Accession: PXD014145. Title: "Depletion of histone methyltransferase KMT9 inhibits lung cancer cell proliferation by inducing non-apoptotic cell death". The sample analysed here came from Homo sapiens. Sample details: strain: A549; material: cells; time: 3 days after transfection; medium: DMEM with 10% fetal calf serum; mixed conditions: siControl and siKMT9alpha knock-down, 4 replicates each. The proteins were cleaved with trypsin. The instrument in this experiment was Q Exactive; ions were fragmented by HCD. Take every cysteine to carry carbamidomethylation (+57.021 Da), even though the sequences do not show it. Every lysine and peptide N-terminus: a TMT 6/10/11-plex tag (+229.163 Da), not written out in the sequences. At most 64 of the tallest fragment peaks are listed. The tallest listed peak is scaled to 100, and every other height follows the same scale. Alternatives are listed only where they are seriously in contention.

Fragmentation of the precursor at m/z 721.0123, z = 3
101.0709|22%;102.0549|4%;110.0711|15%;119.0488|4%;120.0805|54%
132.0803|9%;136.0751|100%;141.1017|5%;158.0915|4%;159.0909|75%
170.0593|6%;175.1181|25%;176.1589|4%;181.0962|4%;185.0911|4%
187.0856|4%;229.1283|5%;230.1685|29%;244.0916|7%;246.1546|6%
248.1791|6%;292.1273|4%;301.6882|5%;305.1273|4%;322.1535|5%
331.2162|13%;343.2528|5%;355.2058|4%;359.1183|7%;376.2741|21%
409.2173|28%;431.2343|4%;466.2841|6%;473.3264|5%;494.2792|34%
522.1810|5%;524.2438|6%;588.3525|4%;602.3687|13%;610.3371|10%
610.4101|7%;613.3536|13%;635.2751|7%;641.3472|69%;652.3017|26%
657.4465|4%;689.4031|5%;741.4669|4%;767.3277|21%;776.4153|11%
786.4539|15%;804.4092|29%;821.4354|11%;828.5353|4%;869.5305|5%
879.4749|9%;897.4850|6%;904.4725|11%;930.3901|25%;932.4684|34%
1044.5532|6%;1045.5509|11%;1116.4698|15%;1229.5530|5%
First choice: TYFYQLWYDQDYAR
How sure: high
Mods: only the fixed ones | Molecular formula: C101[13C]4H138N21[15N]O28 | Precursor error: -0.2 ppm | Explained intensity: 76% | Bond coverage: 13 of 13 | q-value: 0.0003 | Protein match: DNA (cytosine-5)-methyltransferase 1 (DNMT1, P26358)
Peak identities: 101.0709 = Q immonium | 120.0805 = F immonium | 136.0751 = Y immonium | 158.0915 = y1-NH3 | 159.0909 = W immonium | 175.1181 = y1 | 229.1283 = y2-NH3 | 230.1685 = tag ion | 244.0916 = internal DQ | 246.1546 = y2 | 292.1273 = internal YQ | 331.2162 = b1 | 359.1183 = internal DQD | 409.2173 = y3 | 466.2841 = a2 | 494.2792 = b2 | 522.1810 = internal YDQD | 524.2438 = y4 | 613.3536 = a3 | 635.2751 = y5-NH3 | 641.3472 = b3 | 652.3017 = y5 | 767.3277 = y6 | 776.4153 = a4 | 804.4092 = b4 | 904.4725 = a5 | 930.3901 = y7 | 932.4684 = b5 | 1045.5509 = b6 | 1116.4698 = y8 | 1229.5530 = y9